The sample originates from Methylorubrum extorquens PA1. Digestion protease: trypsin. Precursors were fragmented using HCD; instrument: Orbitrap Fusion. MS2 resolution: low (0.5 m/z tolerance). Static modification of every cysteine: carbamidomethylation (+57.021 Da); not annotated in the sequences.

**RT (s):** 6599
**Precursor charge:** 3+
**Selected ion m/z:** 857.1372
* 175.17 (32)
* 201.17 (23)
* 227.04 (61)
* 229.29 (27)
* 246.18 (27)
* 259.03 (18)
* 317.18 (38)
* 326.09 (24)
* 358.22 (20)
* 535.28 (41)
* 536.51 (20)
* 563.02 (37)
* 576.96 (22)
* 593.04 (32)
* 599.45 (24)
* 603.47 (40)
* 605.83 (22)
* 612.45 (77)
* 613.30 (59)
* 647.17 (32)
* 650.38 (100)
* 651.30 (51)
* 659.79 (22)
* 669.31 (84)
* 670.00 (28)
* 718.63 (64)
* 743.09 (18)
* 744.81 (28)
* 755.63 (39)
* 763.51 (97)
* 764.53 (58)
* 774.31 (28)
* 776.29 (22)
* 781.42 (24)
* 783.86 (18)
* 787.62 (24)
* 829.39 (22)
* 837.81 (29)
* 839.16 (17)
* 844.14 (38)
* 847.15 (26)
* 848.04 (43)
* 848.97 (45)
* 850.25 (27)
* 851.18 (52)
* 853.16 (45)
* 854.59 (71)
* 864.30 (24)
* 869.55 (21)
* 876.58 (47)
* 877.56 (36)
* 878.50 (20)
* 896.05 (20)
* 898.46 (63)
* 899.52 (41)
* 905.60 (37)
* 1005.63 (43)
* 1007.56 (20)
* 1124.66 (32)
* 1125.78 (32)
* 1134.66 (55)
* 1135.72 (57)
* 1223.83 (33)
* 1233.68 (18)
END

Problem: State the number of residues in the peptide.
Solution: 25 amino acid residues.

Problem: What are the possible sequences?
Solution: RLGLTAGASAPEVLVEEIIDAFAAR
Conf.: 0.99
Other possibilities: none

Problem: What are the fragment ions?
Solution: 175.17 (y1) | 246.18 (y2) | 317.18 (y3) | 535.28 (y5) | 650.38 (y6) | 763.51 (y7) | 876.58 (y8) | 1005.63 (y9) | 1134.66 (y10) | 1233.68 (y11) | 898.46 (b10) | 1124.66 (b12) | 563.02 (b12^2) | 1223.83 (b13) | 718.63 (b15^2) | 612.45 (b6 or b13^2) | 669.31 (b14^2 or b7) | 851.18 (p-18^3) | 651.30 (y6+i) | 764.53 (y7+i) | 899.52 (b10+i)

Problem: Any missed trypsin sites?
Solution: The number of missed sites is 1: after R1.